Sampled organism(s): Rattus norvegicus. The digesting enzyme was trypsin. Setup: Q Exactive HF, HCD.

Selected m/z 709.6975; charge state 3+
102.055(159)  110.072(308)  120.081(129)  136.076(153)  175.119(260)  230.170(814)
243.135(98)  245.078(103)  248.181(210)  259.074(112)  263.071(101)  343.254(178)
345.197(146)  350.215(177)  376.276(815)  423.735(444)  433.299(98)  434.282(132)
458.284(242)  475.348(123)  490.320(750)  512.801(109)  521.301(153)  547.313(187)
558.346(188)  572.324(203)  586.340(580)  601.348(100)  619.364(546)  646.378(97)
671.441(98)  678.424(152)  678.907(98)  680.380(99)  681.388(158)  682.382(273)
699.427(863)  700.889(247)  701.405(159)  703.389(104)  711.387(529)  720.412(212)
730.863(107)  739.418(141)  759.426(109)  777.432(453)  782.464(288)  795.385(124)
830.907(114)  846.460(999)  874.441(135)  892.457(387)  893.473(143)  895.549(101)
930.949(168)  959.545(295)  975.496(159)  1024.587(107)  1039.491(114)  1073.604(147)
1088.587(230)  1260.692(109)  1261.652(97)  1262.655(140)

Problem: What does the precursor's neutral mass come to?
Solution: Applying (m/z − 1.00728) × 3 yields 2126.071 Da.

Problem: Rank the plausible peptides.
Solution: [TMT6plex]-IDQLM[Oxidation]IEM[Oxidation]DGTENK[TMT6plex]
Confidence in the match: confident
Other possibilities: none

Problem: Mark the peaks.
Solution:
376.28 y(1)
490.32 y(2)
619.36 y(3)
720.41 y(4)
777.43 y(5)
892.46 y(6)
1039.49 y(7)
343.25 b(1)
458.28 b(2)
586.34 b(3)
699.43 b(4)
846.46 b(5)
959.55 b(6)
1088.59 b(7)
601.35 y(3)-H2O
703.39 y(4)-NH3
759.43 y(5)-H2O
874.44 y(6)-H2O
975.50 y(7)-CH4SO
782.46 b(5)-CH4SO
895.55 b(6)-CH4SO
1024.59 b(7)-CH4SO
558.35 a(3)
243.14 int. IE
263.07 int. M[Oxidation]D
102.06 immonium E
230.17 whole tag

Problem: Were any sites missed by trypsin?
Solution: Zero missed sites.

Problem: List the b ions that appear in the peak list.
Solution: b1, b2, b3, b4, b5, b6 and b7.